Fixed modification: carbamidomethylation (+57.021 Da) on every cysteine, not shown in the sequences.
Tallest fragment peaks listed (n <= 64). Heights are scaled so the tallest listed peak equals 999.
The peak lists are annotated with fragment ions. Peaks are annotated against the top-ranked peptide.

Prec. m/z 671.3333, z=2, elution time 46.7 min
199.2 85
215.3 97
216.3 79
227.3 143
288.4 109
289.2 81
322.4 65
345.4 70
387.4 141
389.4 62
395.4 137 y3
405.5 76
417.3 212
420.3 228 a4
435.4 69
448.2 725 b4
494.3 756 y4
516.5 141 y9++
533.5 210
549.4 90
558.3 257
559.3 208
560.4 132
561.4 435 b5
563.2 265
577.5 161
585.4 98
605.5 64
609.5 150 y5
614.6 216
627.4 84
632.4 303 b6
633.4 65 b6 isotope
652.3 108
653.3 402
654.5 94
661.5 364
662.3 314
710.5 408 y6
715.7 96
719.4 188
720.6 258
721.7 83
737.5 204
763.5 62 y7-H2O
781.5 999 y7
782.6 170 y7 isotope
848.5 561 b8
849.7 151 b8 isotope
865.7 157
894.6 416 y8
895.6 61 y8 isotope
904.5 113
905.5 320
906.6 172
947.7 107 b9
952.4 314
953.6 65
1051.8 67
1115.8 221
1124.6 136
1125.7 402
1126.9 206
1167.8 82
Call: [-17.0265]-QAQHLATDVGYR
Conf.: near certain
Modifications: cyclisation to pyroglutamate on the N-terminus
Formula: C58H88N18O19
Theoretical neutral mass: 1340.6473 Da
Precursor mass error: +3.5 ppm
Matched intensity: 44%
Species: Mus musculus
Residues the ladder does not order: Q1-Q3, G10-R12

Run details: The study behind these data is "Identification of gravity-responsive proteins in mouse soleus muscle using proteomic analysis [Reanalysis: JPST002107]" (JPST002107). Sample from Mus musculus. Cleaved with trypsin. MS/MS on LTQ Orbitrap Elite, fragmentation by CID. The fragment scans are low resolution (about ±0.5 m/z).